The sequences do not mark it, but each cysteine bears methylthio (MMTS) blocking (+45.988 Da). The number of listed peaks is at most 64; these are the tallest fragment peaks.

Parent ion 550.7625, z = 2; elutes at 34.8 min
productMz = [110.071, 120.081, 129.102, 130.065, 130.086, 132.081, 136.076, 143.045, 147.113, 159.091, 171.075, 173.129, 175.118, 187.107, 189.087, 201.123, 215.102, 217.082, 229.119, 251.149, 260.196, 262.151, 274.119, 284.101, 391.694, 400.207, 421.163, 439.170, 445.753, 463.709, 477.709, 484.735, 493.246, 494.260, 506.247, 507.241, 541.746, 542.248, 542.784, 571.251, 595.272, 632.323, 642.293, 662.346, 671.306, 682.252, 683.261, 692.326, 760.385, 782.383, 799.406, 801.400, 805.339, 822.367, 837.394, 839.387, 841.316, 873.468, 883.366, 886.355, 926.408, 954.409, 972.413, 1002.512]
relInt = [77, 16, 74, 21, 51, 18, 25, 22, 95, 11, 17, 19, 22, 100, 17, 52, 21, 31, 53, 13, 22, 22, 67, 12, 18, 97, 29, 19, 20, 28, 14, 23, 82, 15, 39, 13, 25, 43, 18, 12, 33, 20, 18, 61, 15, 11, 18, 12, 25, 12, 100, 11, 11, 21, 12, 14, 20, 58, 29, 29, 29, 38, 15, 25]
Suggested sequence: DWHRPCLK
Confidence: 99%
Mods: only the fixed ones
Formula: C48H73N15O11S2
Calculated monoisotopic mass: 1099.5055 Da
Mass error: +4.5 ppm
Bonds covered: 7 of 7
Observed mass: 1099.510 Da
Stretches of unproven order: none
Peak assignments: 110.07 [Imm-H] | 129.10 [y1-H2O] | 130.09 [y1-NH3] | 147.11 [y1] | 159.09 [Imm-W] | 260.20 [y2] | 274.12 [a2] | 284.10 [b2-H2O] | 391.69 [y6-NH3++] | 400.21 [y6++] | 421.16 [b6++] | 439.17 [b3] | 477.71 [b7++] | 484.74 [y7-NH3++] | 493.25 [y7++] | 506.25 [y4] | 542.25 [prec-NH3++] | 595.27 [b4] | 662.35 [y5] | 692.33 [b5] | 782.38 [y6-NH3] | 799.41 [y6] | 841.32 [b6] | 926.41 [a7] | 954.41 [b7]

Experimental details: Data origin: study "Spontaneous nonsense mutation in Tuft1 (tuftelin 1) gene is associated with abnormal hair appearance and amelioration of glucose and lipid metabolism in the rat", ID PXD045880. Source species: Rattus norvegicus. Sample conditions: strain: BXH6 recombinant inbred; material: liver; genotype: Tuft1 nonsense mutant. The protease here was trypsin. Acquired on Orbitrap Exploris 480 with HCD.